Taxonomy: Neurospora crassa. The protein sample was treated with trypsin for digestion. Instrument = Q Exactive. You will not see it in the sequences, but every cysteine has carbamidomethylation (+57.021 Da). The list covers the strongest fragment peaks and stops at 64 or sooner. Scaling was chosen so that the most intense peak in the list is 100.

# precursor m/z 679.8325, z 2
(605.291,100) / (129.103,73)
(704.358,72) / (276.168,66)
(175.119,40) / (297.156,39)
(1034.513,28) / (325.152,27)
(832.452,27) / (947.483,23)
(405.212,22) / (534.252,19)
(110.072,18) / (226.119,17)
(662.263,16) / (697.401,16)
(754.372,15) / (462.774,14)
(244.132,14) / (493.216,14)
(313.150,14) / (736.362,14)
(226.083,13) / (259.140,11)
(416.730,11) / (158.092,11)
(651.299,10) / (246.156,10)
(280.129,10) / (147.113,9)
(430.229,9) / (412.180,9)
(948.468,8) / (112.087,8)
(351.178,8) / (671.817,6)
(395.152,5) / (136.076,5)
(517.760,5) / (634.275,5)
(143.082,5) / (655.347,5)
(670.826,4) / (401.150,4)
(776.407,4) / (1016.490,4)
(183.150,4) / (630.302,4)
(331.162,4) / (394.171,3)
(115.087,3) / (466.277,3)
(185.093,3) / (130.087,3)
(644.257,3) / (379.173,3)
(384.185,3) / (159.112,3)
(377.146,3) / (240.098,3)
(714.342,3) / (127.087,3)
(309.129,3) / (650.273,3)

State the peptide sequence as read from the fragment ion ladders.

With m/z 679.8325 and charge 2+, the precursor has a neutral mass of 1357.650 Da.

The y ions, taken from the C-terminus, build up from water plus a proton (19.018):
y1 175.119: +156.101 = R
y2 276.168: +101.049 = T
y3 405.212: +129.044 = E
y4 534.252: +129.040 = E
y5 605.291: +71.039 = A
y6 704.358: +99.067 = V
y7 832.452: +128.094 = K
y8 947.483: +115.031 = D
y9 1034.513: +87.030 = S
Delta (MH+ - last y): 324.14 = a gap of unknown composition

The b series is read from the N-terminus and starts from a proton (1.007):
b? 226.083: +225.076 = a gap of unknown composition
b? 325.152: +99.069 = V
b? 412.180: +87.028 = S
b? 754.372: +342.192 = a gap that could be R + W

Sequence with mass gaps: [225.076]VSDKVAEETR.

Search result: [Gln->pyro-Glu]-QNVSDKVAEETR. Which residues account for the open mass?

225.076 = [Gln->pyro-Glu]-QN (calculated 225.075)
The whole peptide comes to 1357.647 Da, against 1357.650 measured.

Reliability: very strong, 99%
Matched peaks: 175.119 = y1, 276.168 = y2, 405.212 = y3, 534.252 = y4, 605.291 = y5, 704.358 = y6, 832.452 = y7, 416.730 = y7(2+), 947.483 = y8, 1034.513 = y9, 517.760 = y9(2+), 226.083 = b2, 325.152 = b3, 412.180 = b4, 754.372 = b7, 158.092 = y1-NH3, 259.140 = y2-NH3, 1016.490 = y9-H2O, 394.171 = b4-H2O, 395.152 = b4-NH3, 736.362 = b7-H2O, 297.156 = a3, 670.826 = p-H2O(2+), 313.150 = internal SDK-H2O, 331.162 = internal SDK, 430.229 = internal VSDK, 112.087 = R-NH3 immonium